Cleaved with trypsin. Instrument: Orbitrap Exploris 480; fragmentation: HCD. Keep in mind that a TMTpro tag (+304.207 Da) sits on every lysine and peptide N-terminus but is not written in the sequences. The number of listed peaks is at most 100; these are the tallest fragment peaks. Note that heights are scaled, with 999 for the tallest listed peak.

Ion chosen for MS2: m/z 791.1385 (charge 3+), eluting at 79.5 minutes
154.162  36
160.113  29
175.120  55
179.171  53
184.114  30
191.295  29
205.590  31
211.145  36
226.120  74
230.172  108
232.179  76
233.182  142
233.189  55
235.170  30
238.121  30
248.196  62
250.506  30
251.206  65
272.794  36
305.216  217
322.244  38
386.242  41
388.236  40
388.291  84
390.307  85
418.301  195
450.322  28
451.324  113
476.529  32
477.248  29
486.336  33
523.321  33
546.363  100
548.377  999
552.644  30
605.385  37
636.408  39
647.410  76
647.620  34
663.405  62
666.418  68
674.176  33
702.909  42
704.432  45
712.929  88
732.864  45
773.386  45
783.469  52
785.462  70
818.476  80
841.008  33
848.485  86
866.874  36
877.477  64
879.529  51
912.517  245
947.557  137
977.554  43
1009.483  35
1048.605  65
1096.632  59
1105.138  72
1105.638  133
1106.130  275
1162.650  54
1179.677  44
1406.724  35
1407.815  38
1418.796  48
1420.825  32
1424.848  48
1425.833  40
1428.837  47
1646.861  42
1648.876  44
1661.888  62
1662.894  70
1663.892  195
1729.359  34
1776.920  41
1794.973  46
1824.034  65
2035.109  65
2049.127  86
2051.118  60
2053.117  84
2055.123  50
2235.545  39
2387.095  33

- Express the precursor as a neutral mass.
  Applying (m/z − 1.00728) × 3 yields 2370.394 Da.

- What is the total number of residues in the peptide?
  It has 13 residues.

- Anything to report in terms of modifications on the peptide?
  None.

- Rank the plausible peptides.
  IQTSNVTNKNDPK (0.99)

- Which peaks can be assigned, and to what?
  whole tag = 305.216, a1 = 390.307, b1 = 418.301, y1 = 451.324, b2 = 546.363, y2 = 548.377, y5(2+) = 605.385, b3 = 647.410, y3 = 663.405, y7(2+) = 712.929, precursor-NH3(3+) = 785.462, b5 = 848.485, b11(2+) = 912.517, b6 = 947.557, y12(2+) = 977.554, b7 = 1048.605, b8 = 1162.650, y7-NH3 = 1407.815, y7 = 1424.848, b11 = 1824.034